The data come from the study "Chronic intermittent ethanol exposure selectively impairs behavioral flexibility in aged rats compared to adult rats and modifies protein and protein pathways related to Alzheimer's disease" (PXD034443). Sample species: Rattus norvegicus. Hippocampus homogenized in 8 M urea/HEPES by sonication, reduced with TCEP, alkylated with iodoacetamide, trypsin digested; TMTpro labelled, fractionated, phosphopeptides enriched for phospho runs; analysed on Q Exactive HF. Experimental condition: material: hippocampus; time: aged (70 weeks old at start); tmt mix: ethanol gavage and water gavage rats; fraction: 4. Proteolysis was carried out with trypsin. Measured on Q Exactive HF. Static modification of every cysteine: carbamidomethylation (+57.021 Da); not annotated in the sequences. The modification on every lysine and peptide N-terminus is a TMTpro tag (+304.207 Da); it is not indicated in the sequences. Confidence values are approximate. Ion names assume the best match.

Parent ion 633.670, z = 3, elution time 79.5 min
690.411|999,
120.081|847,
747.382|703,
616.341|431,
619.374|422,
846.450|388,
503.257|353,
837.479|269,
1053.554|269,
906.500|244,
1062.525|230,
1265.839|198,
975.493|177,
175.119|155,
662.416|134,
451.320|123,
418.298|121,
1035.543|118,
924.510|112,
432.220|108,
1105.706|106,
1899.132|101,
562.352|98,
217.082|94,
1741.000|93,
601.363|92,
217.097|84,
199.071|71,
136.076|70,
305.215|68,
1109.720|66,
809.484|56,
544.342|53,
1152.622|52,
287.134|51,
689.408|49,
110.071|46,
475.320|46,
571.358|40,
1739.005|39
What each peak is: 120.081 imm. F; 175.119 y1; 199.071 internal SE-H2O; 217.082 internal SE; 287.134 y2-NH3; 305.215 cleaved tag; 418.298 b1; 432.220 y3; 475.320 b2; 503.257 y4; 544.342 b3-H2O; 562.352 b3; 601.363 b4-H2O; 616.341 y5; 619.374 b4; 662.416 a5; 690.411 b5; 747.382 y6; 809.484 a6; 837.479 b6; 846.450 y7; 906.500 b7-H2O; 924.510 b7; 975.493 y8; 1035.543 b8-H2O; 1053.554 b8; 1062.525 y9; 1152.622 b9
Assignment: LGSGAFSEVMLAQER (confidence 99%)
Theoretical neutral mass: 1897.9892 Da | Intensity explained: 87% | Backbone bonds with an ion: 13 of 14 | Taxon: Rattus norvegicus | Precursor neutral mass: 1897.988 Da | Order not shown by the fragments: Q13-E14